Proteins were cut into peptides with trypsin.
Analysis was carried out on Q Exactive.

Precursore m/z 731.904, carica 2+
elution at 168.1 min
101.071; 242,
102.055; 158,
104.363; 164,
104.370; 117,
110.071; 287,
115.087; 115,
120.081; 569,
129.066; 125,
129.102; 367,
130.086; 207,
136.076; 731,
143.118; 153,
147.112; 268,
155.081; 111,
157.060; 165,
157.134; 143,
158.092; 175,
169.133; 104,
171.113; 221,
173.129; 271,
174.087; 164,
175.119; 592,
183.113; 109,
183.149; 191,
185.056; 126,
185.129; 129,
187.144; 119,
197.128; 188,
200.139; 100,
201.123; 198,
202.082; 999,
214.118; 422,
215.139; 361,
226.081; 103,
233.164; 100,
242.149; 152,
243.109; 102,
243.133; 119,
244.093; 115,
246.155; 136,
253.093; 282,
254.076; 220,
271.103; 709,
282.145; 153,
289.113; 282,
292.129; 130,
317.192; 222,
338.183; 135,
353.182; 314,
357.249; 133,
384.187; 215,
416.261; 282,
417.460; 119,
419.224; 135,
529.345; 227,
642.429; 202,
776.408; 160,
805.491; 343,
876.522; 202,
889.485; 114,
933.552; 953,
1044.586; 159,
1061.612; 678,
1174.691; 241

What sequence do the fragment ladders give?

The precursor, m/z 731.904 with charge state 2+, has neutral mass 1461.793 Da.

y-ion series, C-terminus onward, starting at 19.018 (water plus a proton):
y1 175.119: +156.101 = R
y2 246.155: +71.036 = A
y3 317.192: +71.037 = A
y4 416.261: +99.069 = V
y5 529.345: +113.084 = L/I
y6 642.429: +113.084 = L/I
y7 805.491: +163.062 = Y
y8 876.522: +71.031 = A
y9 933.552: +57.030 = G
y10 1061.612: +128.060 = Q
y11 1174.691: +113.079 = L/I
Last y ion to MH+: 288.11 = a gap, perhaps C(+57.02) + K

b series, N-terminal residue first, counted from a proton (1.007):
b2 202.082: +201.075 = a gap, perhaps N + S
b3 289.113: +87.031 = S

Together the steps give [201.075]SLQGAYLLVAAR, with each open stretch written as its mass. Any L could be I.

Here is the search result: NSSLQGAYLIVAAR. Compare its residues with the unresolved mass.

Gap 201.075 -> NS (201.075)
Peptide mass: 1461.794 Da (calculated).

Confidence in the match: near certain, 99%
Ions assigned: b2 = 202.082, y9 = 933.552, immonium Y = 136.076, b3-H2O = 271.103, y10 = 1061.612, y1 = 175.119, y7 = 805.491, y4 = 416.261, b3 = 289.113, internal SL-CO = 173.129, immonium Q = 101.071, y11 = 1174.691, y5 = 529.345, y3 = 317.192, internal VA = 171.113, b4-H2O = 384.187, y6 = 642.429, y8 = 876.522, internal SL = 201.123, y1-NH3 = 158.092, a2 = 174.087, y10-NH3 = 1044.586, internal VA-CO = 143.118, internal LQ = 242.149, y2 = 246.155, internal GAY = 292.129, b2-NH3 = 185.056, internal GA = 129.066, internal SL-H2O = 183.113